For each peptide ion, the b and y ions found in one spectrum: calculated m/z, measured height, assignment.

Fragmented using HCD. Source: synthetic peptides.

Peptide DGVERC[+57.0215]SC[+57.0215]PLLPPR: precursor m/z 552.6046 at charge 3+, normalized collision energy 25
369.224|999 = y3+
692.445|919 = y6+
482.309|615 = y4+
346.726|557 = y6++
964.361|471 = b8+
482.684|248 = b8++
692.845|242 = y11++
587.753|216 = b10++
531.211|190 = b9++
595.393|148 = y5+
804.331|115 = b7+
1174.498|98 = b10+
272.124|78 = b3+
628.324|75 = y10++
644.295|62 = b11++
402.669|61 = b7++
175.119|60 = y1+
185.116|49 = y3++
272.172|45 = y2+
742.379|40 = y12++
426.742|38 = y7++
557.268|21 = b5+
173.056|17 = b2+
717.298|17 = b6+
241.658|14 = y4++

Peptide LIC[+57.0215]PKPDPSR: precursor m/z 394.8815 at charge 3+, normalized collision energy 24
478.735|999 = y8++
535.277|202 = y9++
359.204|198 = y3+
398.719|134 = y7++
571.283|116 = y5+
227.175|91 = b2+
350.193|75 = y6++
387.206|29 = b3+
286.145|25 = y5++
796.431|22 = y7+
175.119|21 = y1+
474.231|9 = y4+

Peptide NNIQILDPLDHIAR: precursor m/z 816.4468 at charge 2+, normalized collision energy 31
821.463|999 = y7+
229.093|644 = b2+
342.177|452 = b3+
1049.574|381 = y9+
496.299|370 = y4+
936.490|289 = y8+
1162.658|223 = y10+
470.236|194 = b4+
1290.716|173 = y11+
583.320|95 = b5+
175.119|65 = y1+
246.156|56 = y2+
411.235|44 = y7++
611.326|39 = y5+
702.404|30 = y12++
359.240|15 = y3+
1403.801|13 = y12+
468.749|12 = y8++
696.404|11 = b6+
645.862|11 = y11++
724.410|8 = y6+

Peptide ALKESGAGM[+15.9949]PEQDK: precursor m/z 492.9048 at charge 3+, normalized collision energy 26
616.294|999 = y5+
714.378|356 = b8+
308.650|231 = y5++
646.793|111 = y12++
357.693|71 = b8++
431.210|67 = b9++
382.168|59 = y6++
657.357|43 = b7+
390.198|40 = y3+
861.413|40 = b9+
185.128|38 = b2+
519.241|32 = y4+
586.320|31 = b6+
820.351|28 = y7+
763.329|20 = y6+
329.182|18 = b7++
703.335|16 = y13++
410.679|16 = y7++
147.113|15 = y1+
262.140|14 = y2+
529.298|9 = b5+
442.266|8 = b4+
313.223|5 = b3+
446.197|4 = y8++
1035.441|3 = y10+
891.388|3 = y8+
1164.484|3 = y11+
582.745|3 = y11++
474.708|2 = y9++
948.409|2 = y9+
518.224|2 = y10++
544.258|2 = b11++
293.663|2 = b6++
665.801|2 = b13++

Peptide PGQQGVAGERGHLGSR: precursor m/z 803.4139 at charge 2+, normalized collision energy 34
283.140|999 = b3+
175.119|980 = y1+
626.337|900 = y6+
411.199|468 = b4+
754.887|443 = y15++
782.438|321 = y7+
319.172|316 = y3+
1431.709|312 = b15+
432.257|307 = y4+
824.390|281 = b9+
1039.539|242 = y10+
155.081|134 = b2+

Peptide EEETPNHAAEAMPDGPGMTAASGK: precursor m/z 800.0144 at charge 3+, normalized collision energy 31
1088.504|999 = y12+
876.424|694 = y10+
544.756|641 = y12++
1179.491|627 = b11+
991.451|350 = y11+
819.403|340 = y9+
1310.532|292 = b12+
534.288|273 = y6+
1108.454|209 = b10+
722.350|198 = y8+
979.412|163 = b9+
410.205|150 = y9++
291.166|148 = y3+
908.374|134 = b8+
433.241|130 = y5+
147.113|129 = y1+
259.092|125 = b2+
362.203|120 = y4+
665.329|114 = y7+
837.337|110 = b7+
204.134|108 = y2+
554.731|85 = b10++
590.249|74 = b11++
867.357|72 = b17++
610.276|69 = y13++
438.716|52 = y10++
490.209|38 = b9++
1219.545|27 = y13+
955.430|22 = y20++
388.135|21 = b3+
489.183|19 = b4+